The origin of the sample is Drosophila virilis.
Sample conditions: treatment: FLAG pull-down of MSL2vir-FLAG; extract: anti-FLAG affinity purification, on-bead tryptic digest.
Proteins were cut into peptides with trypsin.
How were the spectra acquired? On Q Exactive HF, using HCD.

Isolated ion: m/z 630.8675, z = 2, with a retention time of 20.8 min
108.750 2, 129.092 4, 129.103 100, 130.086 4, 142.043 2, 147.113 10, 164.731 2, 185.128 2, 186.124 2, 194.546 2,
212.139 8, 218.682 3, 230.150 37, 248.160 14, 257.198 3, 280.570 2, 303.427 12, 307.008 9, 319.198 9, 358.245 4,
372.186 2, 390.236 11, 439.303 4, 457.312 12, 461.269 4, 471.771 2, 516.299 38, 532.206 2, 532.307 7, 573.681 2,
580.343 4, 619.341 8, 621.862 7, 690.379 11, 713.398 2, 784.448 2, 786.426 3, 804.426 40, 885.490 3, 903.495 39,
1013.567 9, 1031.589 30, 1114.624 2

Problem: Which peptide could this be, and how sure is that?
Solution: TKKVNASAAAATK (confidence 99%)

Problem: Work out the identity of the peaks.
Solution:
m/z 129.103: y1-H2O
m/z 130.086: y1-NH3
m/z 147.113: y1
m/z 212.139: b2-H2O
m/z 230.150: b2
m/z 248.160: y2
m/z 257.198: int. KK
m/z 319.198: y3
m/z 358.245: b3
m/z 372.186: int. VNAS
m/z 390.236: y4
m/z 439.303: b4-H2O
m/z 457.312: b4
m/z 461.269: y5
m/z 471.771: b10++
m/z 516.299: y11++
m/z 532.307: y6
m/z 580.343: y12++
m/z 619.341: y7
m/z 621.862: parent-H2O++
m/z 690.379: y8
m/z 804.426: y9
m/z 885.490: y10-H2O
m/z 903.495: y10
m/z 1013.567: b11
m/z 1031.589: y11
m/z 1114.624: b12

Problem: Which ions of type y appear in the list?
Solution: y1, y2, y3, y4, y5, y6, y7, y8, y9, y10, y11 and y12.

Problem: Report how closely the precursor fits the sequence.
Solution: m/z calculated: 630.8672. Resulting error: +0.6 ppm.

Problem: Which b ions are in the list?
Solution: b2, b3, b4, b10, b11 and b12.

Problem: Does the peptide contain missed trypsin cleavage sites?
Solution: The count is 2, after K2 and K3.